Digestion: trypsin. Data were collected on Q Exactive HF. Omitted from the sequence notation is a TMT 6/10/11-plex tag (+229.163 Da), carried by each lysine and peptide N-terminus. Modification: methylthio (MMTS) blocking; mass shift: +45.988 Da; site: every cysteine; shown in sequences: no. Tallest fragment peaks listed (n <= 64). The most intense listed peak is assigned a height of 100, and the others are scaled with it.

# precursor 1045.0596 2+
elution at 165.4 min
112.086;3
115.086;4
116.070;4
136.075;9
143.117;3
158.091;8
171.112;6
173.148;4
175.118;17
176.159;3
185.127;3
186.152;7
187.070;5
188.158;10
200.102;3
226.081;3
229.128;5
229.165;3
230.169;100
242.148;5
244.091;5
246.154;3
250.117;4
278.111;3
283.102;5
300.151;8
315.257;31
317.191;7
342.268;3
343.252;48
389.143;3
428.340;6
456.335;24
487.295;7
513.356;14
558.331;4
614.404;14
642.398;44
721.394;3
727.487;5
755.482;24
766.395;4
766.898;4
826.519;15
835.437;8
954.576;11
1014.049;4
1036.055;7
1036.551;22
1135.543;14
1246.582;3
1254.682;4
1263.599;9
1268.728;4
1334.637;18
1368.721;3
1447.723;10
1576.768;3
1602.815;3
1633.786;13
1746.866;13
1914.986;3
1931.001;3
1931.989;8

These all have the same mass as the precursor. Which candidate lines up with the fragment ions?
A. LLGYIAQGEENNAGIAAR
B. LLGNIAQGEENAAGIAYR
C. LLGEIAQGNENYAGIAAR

C

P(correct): 99%
Peak assignments: 112.086 = imm. R-NH3; 136.075 = imm. Y; 143.117 = internal-LG-CO; 158.091 = y(1)-NH3; 171.112 = internal-LG; 175.118 = y(1); 185.127 = internal-IA; 187.070 = internal-GE; 200.102 = internal-AQ; 226.081 = internal-NE-H2O; 229.128 = y(2)-NH3; 230.169 = tag ion; 242.148 = internal-AGI; 244.091 = internal-NE; 246.154 = y(2); 250.117 = internal-NY-CO; 278.111 = internal-NY; 300.151 = internal-LGE; 315.257 = a(1); 317.191 = y(3); 343.252 = b(1); 428.340 = a(2); 456.335 = b(2); 487.295 = y(5); 513.356 = b(3); 558.331 = y(6); 614.404 = a(4); 642.398 = b(4); 721.394 = y(7); 727.487 = a(5); 755.482 = b(5); 826.519 = b(6); 835.437 = y(8); 954.576 = b(7); 1036.055 = prec-H2O++; 1036.551 = prec-NH3++; 1135.543 = y(11); 1246.582 = y(12)-NH3; 1254.682 = b(10); 1263.599 = y(12); 1334.637 = y(13); 1368.721 = b(11); 1447.723 = y(14); 1576.768 = y(15); 1602.815 = b(13); 1633.786 = y(16); 1746.866 = y(17); 1914.986 = b(17)